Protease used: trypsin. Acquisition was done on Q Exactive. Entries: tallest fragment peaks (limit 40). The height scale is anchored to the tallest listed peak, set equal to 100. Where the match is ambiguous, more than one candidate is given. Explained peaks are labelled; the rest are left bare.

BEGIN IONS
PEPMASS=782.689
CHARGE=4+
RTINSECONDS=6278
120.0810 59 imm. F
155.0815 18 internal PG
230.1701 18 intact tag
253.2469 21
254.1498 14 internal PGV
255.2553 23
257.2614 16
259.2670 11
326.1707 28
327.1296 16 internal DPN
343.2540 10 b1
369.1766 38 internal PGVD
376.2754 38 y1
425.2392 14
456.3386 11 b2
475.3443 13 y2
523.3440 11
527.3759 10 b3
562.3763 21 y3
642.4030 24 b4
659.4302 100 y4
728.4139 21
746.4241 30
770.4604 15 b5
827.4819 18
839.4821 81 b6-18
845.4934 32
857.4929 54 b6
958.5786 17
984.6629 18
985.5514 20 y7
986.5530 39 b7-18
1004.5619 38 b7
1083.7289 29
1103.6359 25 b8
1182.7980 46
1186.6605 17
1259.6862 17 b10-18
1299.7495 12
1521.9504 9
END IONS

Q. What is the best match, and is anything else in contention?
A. [+229.1629]-LLADQSFVSSILASLPGVDPNDPSVK[+229.1629] (0.99)

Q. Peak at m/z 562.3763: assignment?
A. The peak at m/z 562.3763 is the ion y3, which here means the last 3 residues (SVK), charge 1+.